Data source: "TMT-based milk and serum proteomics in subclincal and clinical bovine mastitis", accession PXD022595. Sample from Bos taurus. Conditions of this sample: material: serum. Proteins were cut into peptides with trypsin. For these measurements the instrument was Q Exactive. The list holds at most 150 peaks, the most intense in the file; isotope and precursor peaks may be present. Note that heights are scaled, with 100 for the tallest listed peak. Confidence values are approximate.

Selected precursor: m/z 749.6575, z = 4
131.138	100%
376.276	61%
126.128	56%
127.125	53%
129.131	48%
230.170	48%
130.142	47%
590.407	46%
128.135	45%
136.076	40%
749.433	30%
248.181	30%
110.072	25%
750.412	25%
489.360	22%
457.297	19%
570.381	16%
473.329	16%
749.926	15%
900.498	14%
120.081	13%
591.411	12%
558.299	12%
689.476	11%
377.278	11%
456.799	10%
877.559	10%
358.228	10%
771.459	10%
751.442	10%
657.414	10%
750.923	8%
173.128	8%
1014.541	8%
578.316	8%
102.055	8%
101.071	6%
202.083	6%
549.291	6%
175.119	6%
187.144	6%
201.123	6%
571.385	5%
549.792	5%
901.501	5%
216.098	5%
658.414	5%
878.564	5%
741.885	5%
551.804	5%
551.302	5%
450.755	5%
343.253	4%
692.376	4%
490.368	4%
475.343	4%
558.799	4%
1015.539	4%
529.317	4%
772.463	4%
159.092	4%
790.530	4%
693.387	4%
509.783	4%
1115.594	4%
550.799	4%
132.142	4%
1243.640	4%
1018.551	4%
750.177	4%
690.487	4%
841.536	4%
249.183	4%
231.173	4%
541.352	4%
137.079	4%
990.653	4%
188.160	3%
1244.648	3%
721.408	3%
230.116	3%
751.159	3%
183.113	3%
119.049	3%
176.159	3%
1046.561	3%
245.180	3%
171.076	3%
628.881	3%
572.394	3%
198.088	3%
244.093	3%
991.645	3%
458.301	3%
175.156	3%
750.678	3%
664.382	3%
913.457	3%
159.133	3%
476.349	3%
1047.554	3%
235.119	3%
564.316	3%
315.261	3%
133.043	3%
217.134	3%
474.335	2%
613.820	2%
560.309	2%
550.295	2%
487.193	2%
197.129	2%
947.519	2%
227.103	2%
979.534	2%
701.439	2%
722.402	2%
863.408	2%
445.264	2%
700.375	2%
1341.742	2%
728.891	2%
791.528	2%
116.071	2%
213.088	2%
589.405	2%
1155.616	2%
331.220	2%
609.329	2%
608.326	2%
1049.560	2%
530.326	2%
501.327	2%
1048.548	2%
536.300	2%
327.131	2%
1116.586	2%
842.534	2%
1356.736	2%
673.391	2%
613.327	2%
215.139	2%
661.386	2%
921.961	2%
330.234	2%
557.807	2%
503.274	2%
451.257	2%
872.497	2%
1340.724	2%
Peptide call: (+229.16)-QVLSNENTQLNSNNGYLSTVTIK(+229.16)
ID confidence: secure, 99%
Modified residues: a TMT 6/10/11-plex tag on the N-terminus and a TMT 6/10/11-plex tag on K23
Chemical formula: C123[13C]8H217N33[15N]2O44
Calculated monoisotopic mass: 2994.6028 Da
Precursor mass error: -0.6 ppm
Intensity explained: 65%
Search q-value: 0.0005
Protein: Complement C3 (C3, Q2UVX4)
Protein's organism: Bos taurus
Stretches of unproven order: N11-L17
Annotated peaks:
* 131.14 = reporter
* 376.28 = y1
* 126.13 = reporter
* 127.13 = reporter
* 129.13 = reporter
* 230.17 = cleaved tag
* 130.14 = reporter
* 590.41 = y3
* 128.14 = reporter
* 136.08 = Imm-Y
* 489.36 = y2
* 457.30 = b2
* 570.38 = b3
* 900.50 = b6
* 591.41 = y3 isotope
* 689.48 = y4
* 377.28 = y1 isotope
* 877.56 = y6
* 358.23 = b1
* 771.46 = b5
* 657.41 = b4
* 173.13 = LS-CO internal
* 1014.54 = b7
* 102.06 = Imm-E
* 101.07 = Imm-Q
* 202.08 = SN internal
* 187.14 = TI-CO internal
* 201.12 = LS internal
* 571.39 = b3 isotope
* 901.50 = b6 isotope
* 216.10 = NT internal
* 658.41 = b4 isotope
* 878.56 = y6 isotope
* 490.37 = y2 isotope
* 1015.54 = b7 isotope
* 772.46 = b5 isotope
* 790.53 = y5
* 1115.59 = b8
* 132.14 = reporter isotope
* 1243.64 = b9
* 231.17 = cleaved tag isotope
* 137.08 = Imm-Y isotope
* 1244.65 = b9 isotope
* 230.12 = TQ internal
* 183.11 = LS-H2O internal
* 245.18 = y2++
* 572.39 = y3-H2O
* 198.09 = NT-H2O internal
* 244.09 = NE internal
* 458.30 = b2 isotope
* 197.13 = TI-H2O internal
* 791.53 = y5 isotope
* 1356.74 = b10
* 215.14 = TI internal
* 330.23 = a1